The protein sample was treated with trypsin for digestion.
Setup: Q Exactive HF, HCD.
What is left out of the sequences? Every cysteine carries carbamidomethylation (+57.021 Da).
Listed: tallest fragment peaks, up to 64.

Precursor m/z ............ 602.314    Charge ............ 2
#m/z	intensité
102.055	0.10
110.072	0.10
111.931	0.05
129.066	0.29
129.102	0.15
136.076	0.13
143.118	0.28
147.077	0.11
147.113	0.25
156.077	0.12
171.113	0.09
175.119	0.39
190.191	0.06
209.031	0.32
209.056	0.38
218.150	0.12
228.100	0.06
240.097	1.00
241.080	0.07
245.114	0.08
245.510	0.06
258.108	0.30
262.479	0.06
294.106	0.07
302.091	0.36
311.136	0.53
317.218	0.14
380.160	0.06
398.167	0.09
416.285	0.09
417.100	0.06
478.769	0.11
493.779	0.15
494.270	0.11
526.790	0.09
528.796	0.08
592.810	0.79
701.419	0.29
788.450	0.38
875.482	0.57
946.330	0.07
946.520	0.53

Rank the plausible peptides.
EQASSVGEVVAK
Conf.: confident

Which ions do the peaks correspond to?
102.055 a1
129.102 y1-H2O
143.118 int VA-CO
147.113 y1
171.113 int VA
218.150 y2
240.097 b2-H2O
241.080 b2-NH3
258.108 b2
311.136 b3-H2O
317.218 y3
398.167 b4-H2O
416.285 y4
701.419 y7
788.450 y8
875.482 y9
946.520 y10

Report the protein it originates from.
Large ribosomal subunit protein uL18 (rplR, A0A3Q8C8J4, Liquorilactobacillus hordei), residues 70 to 81.

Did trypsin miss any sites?
Missed cleavages: none.